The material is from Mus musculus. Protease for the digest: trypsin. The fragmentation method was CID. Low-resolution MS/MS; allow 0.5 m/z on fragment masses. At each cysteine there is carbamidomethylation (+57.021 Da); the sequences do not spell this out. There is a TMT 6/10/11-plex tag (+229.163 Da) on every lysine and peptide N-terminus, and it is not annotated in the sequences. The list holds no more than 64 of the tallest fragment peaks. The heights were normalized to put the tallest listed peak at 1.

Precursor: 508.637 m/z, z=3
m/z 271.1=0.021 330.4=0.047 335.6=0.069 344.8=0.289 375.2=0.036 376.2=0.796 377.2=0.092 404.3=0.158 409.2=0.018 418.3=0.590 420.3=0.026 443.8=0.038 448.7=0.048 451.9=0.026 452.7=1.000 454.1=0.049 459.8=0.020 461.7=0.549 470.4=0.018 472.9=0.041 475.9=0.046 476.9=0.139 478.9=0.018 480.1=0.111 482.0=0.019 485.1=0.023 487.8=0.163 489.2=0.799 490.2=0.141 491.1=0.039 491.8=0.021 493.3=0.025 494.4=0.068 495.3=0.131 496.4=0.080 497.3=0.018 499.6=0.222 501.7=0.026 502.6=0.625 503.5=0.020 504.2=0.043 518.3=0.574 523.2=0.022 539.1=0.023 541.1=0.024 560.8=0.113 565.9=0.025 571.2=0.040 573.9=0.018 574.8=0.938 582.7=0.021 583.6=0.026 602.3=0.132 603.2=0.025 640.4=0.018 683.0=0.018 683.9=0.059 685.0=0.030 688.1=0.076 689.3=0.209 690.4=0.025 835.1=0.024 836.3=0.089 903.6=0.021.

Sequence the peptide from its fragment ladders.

Charge 3+ and m/z 508.637 put the neutral mass of the precursor at 1522.889 Da.

y series, reading in from the C-terminus, initial value water plus a proton (19.018):
y1 376.2: +357.2 = K(+229.16)
y2 489.2: +113.0 = L/I
y3 602.3: +113.1 = L/I
y4 689.3: +87.0 = S
y5 836.3: +147.0 = F
From the final y ion to the whole peptide (MH+): 687.6 = maybe K(+229.16) + T, after taking off the terminal +229.16; order not shown

b series | from N-terminus | start H+ (1.007):
b2 454.1: +453.1 = maybe H + S, after taking off the terminal +229.16; order not shown
b3 541.1: +87.0 = S
b4 688.1: +147.0 = F

Putting the steps together: {453.1}SFFSLLK. This is not a full sequence. L is written for L/I.

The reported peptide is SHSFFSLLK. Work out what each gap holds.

453.1 Da is [TMT6plex]-SH, whose residues add up to 453.254.
Peptide mass: 1522.891 Da (calculated).

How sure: near certain, 99%
Fragment ions:
- y1, 376.2
- y2, 489.2
- y3, 602.3
- y4, 689.3
- y5, 836.3
- b2, 454.1
- b3, 541.1
- b4, 688.1
- b4++, 344.8
- b5++, 418.3
- b6++, 461.7
- b7++, 518.3
- b8++, 574.8
- b6-H2O++, 452.7
- p-H2O+++, 502.6
- y1 13C, 377.2
- y2 13C, 490.2
- y3 13C, 603.2
- y4 13C, 690.4